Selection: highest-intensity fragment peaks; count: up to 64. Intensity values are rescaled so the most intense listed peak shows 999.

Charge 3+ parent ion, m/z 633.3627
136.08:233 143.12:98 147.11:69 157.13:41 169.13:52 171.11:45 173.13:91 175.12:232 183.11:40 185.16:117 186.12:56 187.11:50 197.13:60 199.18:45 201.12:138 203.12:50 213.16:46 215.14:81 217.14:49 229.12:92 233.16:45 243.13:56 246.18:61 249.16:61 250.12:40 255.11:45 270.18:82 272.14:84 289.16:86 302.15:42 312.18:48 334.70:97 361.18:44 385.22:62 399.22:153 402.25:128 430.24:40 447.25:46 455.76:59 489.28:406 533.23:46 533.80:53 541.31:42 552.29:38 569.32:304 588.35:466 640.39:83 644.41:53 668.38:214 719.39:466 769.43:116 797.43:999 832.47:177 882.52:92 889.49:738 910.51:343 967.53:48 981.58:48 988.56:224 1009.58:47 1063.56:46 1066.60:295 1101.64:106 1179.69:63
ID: VRGAANVEIVGLMVSLNR [very strong, 99%]
Modified residues: none
Chemical formula: C81H144N26O24S
Explained intensity: 84%
Backbone bonds with an ion: 12 of 17
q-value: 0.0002
Observed mass: 1897.066 Da
Stretches of unproven order: V1-N6
Labelled peaks:
GL-CO internal: 143.12
GL internal: 171.11
SL-CO internal: 173.13
y1: 175.12
SL-H2O internal: 183.11
IV-CO internal: 185.16
VS internal: 187.11
SL internal: 201.12
IV internal: 213.16
EI-CO internal: 215.14
VE internal: 229.12
EI internal: 243.13
IVG internal: 270.18
y2-NH3: 272.14
y2: 289.16
GLM internal: 302.15
b7^2: 334.70
y3-NH3: 385.22
b8^2: 399.22
y3: 402.25
b9^2: 455.76
y4: 489.28
b11^2: 533.80
b6-NH3: 552.29
b6: 569.32
y5: 588.35
a7: 640.39
b7: 668.38
y6: 719.39
a8: 769.43
b8: 797.43
y7: 832.47
a9: 882.52
y8: 889.49
b9: 910.51
a10: 981.58
y9: 988.56
b10: 1009.58
b11: 1066.60
y10: 1101.64
b12: 1179.69

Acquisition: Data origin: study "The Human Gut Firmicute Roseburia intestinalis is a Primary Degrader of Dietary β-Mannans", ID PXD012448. Source organism: Roseburia intestinalis L1-82. Experimental condition: strain: L1-82; genome: PRJNA30005; medium: YCFA with 0.5% acetylated galactoglucomannan; time: mid-exponential phase. For digestion, trypsin was used. Spectra were acquired by HCD fragmentation; the instrument was Q Exactive.